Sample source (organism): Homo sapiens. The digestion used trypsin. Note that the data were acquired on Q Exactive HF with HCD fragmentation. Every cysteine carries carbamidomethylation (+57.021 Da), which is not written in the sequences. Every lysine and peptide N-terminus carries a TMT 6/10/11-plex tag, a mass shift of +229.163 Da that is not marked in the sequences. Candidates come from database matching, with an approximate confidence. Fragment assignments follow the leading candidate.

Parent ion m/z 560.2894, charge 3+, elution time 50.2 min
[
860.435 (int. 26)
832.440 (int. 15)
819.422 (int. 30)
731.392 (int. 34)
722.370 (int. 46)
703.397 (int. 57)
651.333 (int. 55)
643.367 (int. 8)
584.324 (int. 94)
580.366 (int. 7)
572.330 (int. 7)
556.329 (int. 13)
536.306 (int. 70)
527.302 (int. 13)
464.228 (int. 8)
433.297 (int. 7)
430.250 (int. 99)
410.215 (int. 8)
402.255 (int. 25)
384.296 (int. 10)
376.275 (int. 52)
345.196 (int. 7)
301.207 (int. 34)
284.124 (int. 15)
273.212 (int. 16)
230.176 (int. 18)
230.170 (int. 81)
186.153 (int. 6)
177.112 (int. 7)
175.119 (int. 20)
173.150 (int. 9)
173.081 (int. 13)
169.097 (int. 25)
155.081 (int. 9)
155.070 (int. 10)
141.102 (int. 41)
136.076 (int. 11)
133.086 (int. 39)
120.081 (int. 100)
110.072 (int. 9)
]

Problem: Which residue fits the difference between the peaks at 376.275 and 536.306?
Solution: It works out to 160.031, which fits cysteine (C) with carbamidomethylation (residue mass 160.031).

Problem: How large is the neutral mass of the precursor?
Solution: The calculation (m/z − 1.00728) × 3 returns 1677.846 Da.

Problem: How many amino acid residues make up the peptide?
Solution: Its length is 11 residues.

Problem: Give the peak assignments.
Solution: [(376.275, "y1 +K"), (536.306, "y2 +C"), (651.333, "y3 +D"), (722.370, "y4 +A"), (819.422, "y5 +P"), (410.215, "y5²⁺"), (301.207, "b1 +A"), (430.250, "b2 +E"), (527.302, "b3 +P"), (584.324, "b4 +G"), (731.392, "b5 +F"), (860.435, "b6 +E"), (273.212, "a1"), (402.255, "a2"), (556.329, "a4"), (703.397, "a5"), (832.440, "a6"), (141.102, "int(PA-CO)"), (155.081, "int(PG)"), (169.097, "int(PA)"), (284.124, "int(EPG)"), (120.081, "immonium F"), (230.170, "cleaved tag")]

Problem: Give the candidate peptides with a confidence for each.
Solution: AEPGFEPADCK
Estimated probability: 0.99

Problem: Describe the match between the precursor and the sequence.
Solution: m/z calculated: 560.2885. Resulting error: +1.5 ppm.

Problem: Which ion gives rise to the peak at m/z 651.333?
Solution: mz=651.333; ion=y3; description=the last 3 residues (DCK), charge 1+

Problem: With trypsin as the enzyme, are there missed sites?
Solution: No, none.

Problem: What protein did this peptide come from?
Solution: CCAAT/enhancer-binding protein beta (CEBPB, P17676), residues 175 to 185.